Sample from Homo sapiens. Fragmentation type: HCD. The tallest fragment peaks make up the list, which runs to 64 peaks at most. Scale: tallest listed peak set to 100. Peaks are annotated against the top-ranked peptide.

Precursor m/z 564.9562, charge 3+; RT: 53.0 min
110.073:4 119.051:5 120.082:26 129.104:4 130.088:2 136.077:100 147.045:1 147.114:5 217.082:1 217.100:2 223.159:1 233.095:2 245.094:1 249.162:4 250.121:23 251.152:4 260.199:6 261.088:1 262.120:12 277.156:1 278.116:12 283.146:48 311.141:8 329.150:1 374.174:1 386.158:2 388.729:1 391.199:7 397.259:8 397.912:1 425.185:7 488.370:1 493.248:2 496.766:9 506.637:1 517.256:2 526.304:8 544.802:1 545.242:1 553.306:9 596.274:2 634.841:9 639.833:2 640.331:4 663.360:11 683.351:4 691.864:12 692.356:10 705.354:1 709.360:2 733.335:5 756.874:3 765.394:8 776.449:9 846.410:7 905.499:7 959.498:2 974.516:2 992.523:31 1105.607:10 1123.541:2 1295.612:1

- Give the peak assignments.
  {"y1 +K": 147.114, "y2 +L": 260.199, "y3 +H": 397.259, "y4 +E": 526.304, "y5 +H": 663.360, "y6 +L": 776.449, "y6++": 388.729, "y7 +E": 905.499, "y8 +S": 992.523, "y8++": 496.766, "y9 +L": 1105.607, "y9++": 553.306, "y10++ +Y": 634.841, "y11++ +N": 691.864, "y12++ +F": 765.394, "b2 +YF": 311.141, "b3 +N": 425.185, "y1-H2O": 129.104, "y1-NH3": 130.088, "y8-H2O": 974.516, "y9-NH3++": 544.802, "y11-NH3++": 683.351, "y12-NH3++": 756.874, "a2": 283.146, "internal SE": 217.082, "internal LH-CO": 223.159, "internal YL-CO": 249.162, "internal NY-CO": 250.121, "internal LH": 251.152, "internal FN": 262.120, "internal YL": 277.156, "internal NY": 278.116, "internal NYL": 391.199, "internal LHEH": 517.256, "imm H": 110.073, "imm F": 120.082, "imm Y": 136.077}

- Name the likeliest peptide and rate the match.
  1) YFNYLSELHEHLK (confidence 99%)

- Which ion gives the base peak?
  m/z 136.077 represents imm Y, namely the immonium ion of tyrosine.

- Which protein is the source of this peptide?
  Rho GTPase-activating protein 8 (ARHGAP8, P85298), residues 169 to 181.